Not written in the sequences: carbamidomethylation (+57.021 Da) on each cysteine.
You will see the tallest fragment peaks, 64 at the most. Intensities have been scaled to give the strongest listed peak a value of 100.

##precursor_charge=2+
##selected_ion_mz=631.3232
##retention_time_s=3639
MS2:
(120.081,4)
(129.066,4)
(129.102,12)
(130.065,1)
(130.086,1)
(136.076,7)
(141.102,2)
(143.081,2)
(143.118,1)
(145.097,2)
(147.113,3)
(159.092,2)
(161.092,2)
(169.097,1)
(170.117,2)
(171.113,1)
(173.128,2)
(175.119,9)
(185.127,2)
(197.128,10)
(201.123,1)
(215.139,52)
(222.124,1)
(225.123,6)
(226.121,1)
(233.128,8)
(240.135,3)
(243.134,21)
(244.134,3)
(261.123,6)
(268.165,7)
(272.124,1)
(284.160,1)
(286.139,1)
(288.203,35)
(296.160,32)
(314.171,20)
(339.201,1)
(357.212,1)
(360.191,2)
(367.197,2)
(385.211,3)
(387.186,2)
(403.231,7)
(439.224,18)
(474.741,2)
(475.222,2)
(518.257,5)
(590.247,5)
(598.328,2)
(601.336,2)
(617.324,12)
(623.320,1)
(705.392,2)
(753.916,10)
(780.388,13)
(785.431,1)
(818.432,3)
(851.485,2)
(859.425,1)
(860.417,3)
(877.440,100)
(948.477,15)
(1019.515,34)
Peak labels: {"136.08": "Imm-Y", "141.10": "int. AP-CO", "143.08": "int. AA", "169.10": "int. AP", "175.12": "y1+", "185.13": "int. IA", "215.14": "a2+", "225.12": "b2-H2O+", "233.13": "int. PY-CO", "240.14": "int. AAP", "243.13": "b2+", "261.12": "int. PY", "288.20": "y2+", "296.16": "b3-H2O+", "314.17": "b3+", "357.21": "a4+", "360.19": "int. PYV", "367.20": "b4-H2O+", "385.21": "b4+", "403.23": "y3+", "439.22": "y7++", "474.74": "y8++", "518.26": "y4+", "590.25": "int. PYVDD", "617.32": "y5+", "780.39": "y6+", "859.43": "b8+", "860.42": "y7-NH3+", "877.44": "y7+", "948.48": "y8+", "1019.52": "y9+"}
First choice: EIAAPYVDDLR
Chance of being right: 99%
Mods: none; Chemical formula: C56H88N14O19; Calculated mass: 1260.6350 Da; Backbone bonds with an ion: 9 of 10; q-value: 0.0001; Taxon: Dicentrarchus labrax; Precursor neutral mass: 1260.632 Da; Residues the ladder does not order: E1-I2

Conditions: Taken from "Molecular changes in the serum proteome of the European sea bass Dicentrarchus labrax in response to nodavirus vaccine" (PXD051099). In terms of species, the sample is from Dicentrarchus labrax. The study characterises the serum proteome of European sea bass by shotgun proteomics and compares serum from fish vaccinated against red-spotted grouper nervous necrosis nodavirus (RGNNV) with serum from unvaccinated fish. The sample: material: blood serum. The digesting enzyme was trypsin. Measured on Orbitrap Exploris 480.